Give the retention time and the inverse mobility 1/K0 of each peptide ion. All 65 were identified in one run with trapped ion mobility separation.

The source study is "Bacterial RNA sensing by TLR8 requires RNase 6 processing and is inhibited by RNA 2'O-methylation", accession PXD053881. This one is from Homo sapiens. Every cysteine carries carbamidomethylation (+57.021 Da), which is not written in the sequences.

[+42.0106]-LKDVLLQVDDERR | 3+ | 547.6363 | 52.3 min | 0.818
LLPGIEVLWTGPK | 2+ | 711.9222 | 86.2 min | 0.970
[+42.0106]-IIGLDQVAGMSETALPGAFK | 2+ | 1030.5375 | 93.9 min | 1.169
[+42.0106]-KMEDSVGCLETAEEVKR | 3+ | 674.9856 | 40.5 min | 0.947
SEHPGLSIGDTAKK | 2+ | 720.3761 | 11.6 min | 0.971
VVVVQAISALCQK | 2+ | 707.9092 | 66.8 min | 0.975
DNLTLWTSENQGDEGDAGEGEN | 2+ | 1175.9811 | 69.9 min | 1.209
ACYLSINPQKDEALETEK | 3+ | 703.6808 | 48.9 min | 0.893
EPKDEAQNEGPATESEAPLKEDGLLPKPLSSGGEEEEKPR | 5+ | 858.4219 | 51.9 min | 1.095
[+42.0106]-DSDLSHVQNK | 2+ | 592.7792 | 9.9 min | 0.903
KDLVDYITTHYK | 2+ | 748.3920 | 54.9 min | 1.052
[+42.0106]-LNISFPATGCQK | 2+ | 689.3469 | 68.0 min | 0.963
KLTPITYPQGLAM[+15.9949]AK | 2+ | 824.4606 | 46.7 min | 1.104
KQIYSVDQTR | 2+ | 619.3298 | 11.0 min | 0.917
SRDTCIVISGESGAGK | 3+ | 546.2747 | 19.1 min | 0.832
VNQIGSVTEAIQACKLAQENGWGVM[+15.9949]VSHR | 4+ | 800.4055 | 74.4 min | 1.005
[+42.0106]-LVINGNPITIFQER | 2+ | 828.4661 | 89.1 min | 1.027
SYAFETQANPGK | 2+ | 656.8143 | 26.5 min | 0.937
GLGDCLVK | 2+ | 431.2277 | 30.4 min | 0.786
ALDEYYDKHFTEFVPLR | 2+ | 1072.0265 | 70.7 min | 1.205
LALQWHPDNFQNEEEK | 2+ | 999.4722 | 56.2 min | 1.130
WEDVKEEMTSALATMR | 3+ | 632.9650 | 74.1 min | 0.848
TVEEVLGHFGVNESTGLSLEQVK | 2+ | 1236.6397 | 78.9 min | 1.353
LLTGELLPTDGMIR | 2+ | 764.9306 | 77.2 min | 1.013
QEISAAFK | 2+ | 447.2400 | 23.1 min | 0.819
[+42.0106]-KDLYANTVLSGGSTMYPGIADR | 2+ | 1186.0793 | 76.3 min | 1.252
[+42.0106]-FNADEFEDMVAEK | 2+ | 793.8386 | 80.9 min | 1.013
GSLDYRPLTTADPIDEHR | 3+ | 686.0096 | 48.1 min | 0.891
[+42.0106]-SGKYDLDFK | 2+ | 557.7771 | 38.7 min | 0.886
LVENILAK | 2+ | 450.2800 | 37.7 min | 0.818
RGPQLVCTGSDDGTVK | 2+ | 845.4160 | 18.8 min | 1.069
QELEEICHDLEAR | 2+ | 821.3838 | 52.4 min | 1.086
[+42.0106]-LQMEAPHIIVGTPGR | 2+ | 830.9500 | 66.4 min | 1.072
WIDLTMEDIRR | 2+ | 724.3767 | 65.8 min | 1.018
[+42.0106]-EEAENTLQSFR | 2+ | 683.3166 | 50.6 min | 0.962
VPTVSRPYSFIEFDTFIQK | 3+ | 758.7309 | 82.9 min | 0.891
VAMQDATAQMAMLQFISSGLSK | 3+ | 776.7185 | 91.7 min | 0.908
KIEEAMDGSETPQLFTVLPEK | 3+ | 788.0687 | 72.8 min | 0.910
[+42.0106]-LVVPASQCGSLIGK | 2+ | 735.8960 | 67.3 min | 0.990
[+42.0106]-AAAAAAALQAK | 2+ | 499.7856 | 23.3 min | 0.890
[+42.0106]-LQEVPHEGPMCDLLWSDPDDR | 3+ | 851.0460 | 80.2 min | 0.938
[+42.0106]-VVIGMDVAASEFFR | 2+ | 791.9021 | 93.3 min | 1.038
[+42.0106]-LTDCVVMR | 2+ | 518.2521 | 45.4 min | 0.862
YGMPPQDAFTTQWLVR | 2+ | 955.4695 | 81.7 min | 1.140
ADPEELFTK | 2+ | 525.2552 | 44.6 min | 0.829
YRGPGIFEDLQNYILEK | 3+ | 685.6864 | 85.2 min | 0.867
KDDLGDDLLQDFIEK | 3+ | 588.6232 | 84.1 min | 0.776
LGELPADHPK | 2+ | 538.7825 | 14.2 min | 0.875
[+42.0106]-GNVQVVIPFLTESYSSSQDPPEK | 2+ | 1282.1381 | 88.0 min | 1.315
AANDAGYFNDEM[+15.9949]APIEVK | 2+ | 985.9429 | 57.8 min | 1.134
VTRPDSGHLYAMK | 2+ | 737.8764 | 17.6 min | 0.999
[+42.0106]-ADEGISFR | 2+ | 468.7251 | 33.8 min | 0.806
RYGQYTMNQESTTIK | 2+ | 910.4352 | 23.4 min | 1.107
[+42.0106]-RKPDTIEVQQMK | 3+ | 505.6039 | 19.7 min | 0.809
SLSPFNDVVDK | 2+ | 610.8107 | 52.8 min | 0.891
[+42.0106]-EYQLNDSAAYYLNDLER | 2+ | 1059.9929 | 84.6 min | 1.191
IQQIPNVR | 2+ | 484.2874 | 25.4 min | 0.823
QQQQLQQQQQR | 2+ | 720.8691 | 6.2 min | 0.960
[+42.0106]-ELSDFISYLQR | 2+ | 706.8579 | 88.8 min | 0.973
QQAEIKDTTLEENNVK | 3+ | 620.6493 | 22.2 min | 0.887
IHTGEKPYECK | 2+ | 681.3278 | 6.3 min | 0.957
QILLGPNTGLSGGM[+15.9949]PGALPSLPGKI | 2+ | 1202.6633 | 84.0 min | 1.284
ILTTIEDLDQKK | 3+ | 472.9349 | 41.5 min | 0.799
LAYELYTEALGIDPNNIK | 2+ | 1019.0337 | 84.4 min | 1.185
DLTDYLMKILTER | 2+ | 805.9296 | 93.7 min | 1.098